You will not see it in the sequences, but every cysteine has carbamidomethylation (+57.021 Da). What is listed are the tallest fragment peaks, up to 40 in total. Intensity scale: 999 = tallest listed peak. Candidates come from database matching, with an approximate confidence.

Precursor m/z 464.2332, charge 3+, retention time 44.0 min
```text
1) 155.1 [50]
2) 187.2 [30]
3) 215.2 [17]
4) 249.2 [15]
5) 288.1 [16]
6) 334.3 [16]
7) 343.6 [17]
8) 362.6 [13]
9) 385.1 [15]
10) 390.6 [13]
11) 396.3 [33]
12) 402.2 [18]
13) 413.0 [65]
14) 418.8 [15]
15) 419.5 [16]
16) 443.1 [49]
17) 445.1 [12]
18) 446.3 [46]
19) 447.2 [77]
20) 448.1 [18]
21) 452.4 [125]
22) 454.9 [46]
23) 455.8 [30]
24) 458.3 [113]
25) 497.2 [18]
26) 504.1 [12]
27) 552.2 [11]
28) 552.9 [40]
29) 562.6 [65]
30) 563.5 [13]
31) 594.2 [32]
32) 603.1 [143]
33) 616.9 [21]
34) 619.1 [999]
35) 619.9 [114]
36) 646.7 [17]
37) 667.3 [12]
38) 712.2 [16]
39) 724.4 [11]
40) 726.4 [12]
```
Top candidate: no confident match
Measured neutral mass: 1389.678 Da

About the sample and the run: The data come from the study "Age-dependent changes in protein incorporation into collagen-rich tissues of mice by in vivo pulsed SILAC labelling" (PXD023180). The sample was sourced from Mus musculus. Recorded for this sample: treatment: pulsed SILAC heavy lysine diet. Enzyme used for proteolysis: trypsin. Fragmentation by CID. Expect fragment mass errors of up to 0.5 m/z.